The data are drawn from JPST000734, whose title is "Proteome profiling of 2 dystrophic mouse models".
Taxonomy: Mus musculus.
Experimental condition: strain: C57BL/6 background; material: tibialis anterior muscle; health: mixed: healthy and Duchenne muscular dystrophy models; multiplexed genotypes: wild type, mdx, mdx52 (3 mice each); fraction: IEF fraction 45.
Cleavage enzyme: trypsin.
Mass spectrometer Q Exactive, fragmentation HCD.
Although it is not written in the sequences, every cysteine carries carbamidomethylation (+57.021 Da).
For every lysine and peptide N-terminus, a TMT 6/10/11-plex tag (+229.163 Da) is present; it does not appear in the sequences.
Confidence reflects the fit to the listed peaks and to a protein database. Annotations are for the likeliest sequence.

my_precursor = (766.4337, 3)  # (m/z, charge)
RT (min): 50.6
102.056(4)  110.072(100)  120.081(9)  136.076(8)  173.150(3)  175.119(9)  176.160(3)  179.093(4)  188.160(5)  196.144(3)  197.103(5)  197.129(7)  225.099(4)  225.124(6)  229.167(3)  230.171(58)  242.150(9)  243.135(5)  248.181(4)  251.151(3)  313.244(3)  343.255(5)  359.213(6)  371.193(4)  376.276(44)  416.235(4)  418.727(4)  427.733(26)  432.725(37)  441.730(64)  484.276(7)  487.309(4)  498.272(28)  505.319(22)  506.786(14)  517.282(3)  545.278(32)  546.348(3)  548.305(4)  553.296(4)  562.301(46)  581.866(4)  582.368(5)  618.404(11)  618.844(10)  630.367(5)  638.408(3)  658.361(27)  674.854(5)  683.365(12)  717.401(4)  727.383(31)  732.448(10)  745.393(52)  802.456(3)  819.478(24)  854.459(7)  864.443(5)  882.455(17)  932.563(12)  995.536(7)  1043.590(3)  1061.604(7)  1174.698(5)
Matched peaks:
102.056  immonium E
110.072  immonium H
197.103  internal-SH-28
225.099  internal-SH
225.124  internal-EI-18
230.171  cleaved tag
242.150  internal-LQ
243.135  internal-EI
251.151  internal-HL
359.213  b1
371.193  internal-QLE
376.276  y1
416.235  b2
432.725  b6-18^2
441.730  b6^2
484.276  internal-LQLE
487.309  y2-18
498.272  b7^2
505.319  y2
517.282  a3
545.278  b3
553.296  b8-18^2
562.301  b8^2
618.404  y3
618.844  b9^2
630.367  a4
658.361  b4
674.854  b10-17^2
683.365  b10^2
717.401  a5
727.383  b5-18
732.448  y4
745.393  b5
802.456  y5-17
819.478  y5
854.459  a6
864.443  b6-18
882.455  b6
932.563  y6
995.536  b7
1043.590  y7-18
1061.604  y7
1174.698  y8
Call: EGEISHLQLEISNLEK
Match confidence: 99%
Not ruled out: -
Modified residues: only the fixed ones
Elemental formula: C95[13C]8H171N23[15N]2O33
Precursor mass error: +4.9 ppm
Intensity explained: 86%
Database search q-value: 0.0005
Protein match: TATA element modulatory factor (Tmf1, B9EKI3)
Residues: 995-1010
Taxon: Mus musculus
Neutral mass: 2296.279 Da